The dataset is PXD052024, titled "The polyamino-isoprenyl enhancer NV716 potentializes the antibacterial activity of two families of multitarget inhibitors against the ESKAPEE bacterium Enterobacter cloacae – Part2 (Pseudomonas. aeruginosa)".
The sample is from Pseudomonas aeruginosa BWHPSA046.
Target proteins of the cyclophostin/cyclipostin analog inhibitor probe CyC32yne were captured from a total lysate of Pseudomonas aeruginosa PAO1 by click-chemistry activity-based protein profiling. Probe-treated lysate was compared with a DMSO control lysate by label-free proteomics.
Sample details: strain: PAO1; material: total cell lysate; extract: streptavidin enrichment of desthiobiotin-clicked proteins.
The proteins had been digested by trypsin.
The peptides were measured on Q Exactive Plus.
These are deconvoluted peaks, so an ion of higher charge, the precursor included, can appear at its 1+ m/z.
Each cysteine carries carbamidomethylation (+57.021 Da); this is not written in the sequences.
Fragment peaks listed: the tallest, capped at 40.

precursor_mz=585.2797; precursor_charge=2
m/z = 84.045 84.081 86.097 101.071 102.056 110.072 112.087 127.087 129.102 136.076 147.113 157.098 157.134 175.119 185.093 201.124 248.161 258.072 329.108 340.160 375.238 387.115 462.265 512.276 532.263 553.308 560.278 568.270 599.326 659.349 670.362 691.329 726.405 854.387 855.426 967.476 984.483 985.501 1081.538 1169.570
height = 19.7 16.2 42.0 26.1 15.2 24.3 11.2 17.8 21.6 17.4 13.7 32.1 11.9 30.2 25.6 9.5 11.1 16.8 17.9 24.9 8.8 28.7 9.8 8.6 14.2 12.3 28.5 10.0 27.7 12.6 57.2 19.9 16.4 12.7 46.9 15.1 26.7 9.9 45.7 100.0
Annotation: imm(E-H2O) 84.045, imm(L/I) 86.097, imm(E) 102.056, imm(H) 110.072, imm(R-NH3) 112.087, y1 175.119, b2 258.072, y3 375.238, b3 387.115, y4 462.265, y5 599.326, y6 670.362
Possible identities: {"[Formyl]-NDELAHSSIR": "85%"}
Modified residues: formylation on the N-terminus; Elemental formula: C47H76N16O19; Monoisotopic mass: 1168.5473 Da; Mass error: -2.1 ppm; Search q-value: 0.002; Measured neutral mass: 1168.545 Da